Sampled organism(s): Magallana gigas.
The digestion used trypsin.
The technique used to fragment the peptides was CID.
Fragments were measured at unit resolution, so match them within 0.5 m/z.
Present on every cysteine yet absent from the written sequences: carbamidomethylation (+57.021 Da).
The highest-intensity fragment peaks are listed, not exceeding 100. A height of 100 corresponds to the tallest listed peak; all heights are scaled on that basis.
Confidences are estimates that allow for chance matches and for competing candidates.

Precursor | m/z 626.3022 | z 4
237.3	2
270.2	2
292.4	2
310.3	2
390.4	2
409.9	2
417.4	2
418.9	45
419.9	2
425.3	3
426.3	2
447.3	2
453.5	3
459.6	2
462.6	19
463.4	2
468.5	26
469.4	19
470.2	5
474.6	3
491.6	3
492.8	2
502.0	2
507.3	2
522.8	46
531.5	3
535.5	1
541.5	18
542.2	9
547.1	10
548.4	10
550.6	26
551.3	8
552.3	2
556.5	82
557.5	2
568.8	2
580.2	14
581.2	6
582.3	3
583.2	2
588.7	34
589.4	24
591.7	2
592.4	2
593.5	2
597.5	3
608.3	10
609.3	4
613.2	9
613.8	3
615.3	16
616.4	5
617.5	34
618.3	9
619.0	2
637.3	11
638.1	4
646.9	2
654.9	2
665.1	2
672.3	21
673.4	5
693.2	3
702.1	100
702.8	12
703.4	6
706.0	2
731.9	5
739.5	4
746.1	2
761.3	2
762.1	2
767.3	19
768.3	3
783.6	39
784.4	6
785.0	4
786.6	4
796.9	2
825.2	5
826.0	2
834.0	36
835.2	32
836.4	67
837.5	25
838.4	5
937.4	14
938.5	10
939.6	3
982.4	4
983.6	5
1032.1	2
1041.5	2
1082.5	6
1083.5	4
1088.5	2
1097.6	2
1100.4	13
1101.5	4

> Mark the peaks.
y7: 836.4
y7(2+): 418.9
y8: 937.4
y9: 1100.4
y10(2+): 615.3
b5: 608.3
b11(2+): 637.3
b12(2+): 702.1
b12(3+): 468.5
b13(2+): 783.6
b13(3+): 522.8
b14(2+): 834.0
b14(3+): 556.5
b17(2+): 983.6
y9-H2O: 1082.5
b10(2+) or b15(3+): 588.7
b5+i: 609.3
y7+i: 837.5
y8+i: 938.5
y9+i: 1101.5

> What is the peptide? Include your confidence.
GKWVHPEIDNPEYTPDSNLYK 0.99

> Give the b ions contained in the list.
b5, b11, b12, b13, b14 and b17.

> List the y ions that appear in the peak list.
y7, y8, y9 and y10.

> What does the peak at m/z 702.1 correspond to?
The peak at m/z 702.1 is the ion b12(2+), which here means the first 12 residues (GKWVHPEIDNPE), charge 2+.

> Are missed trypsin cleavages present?
1 found, after K2.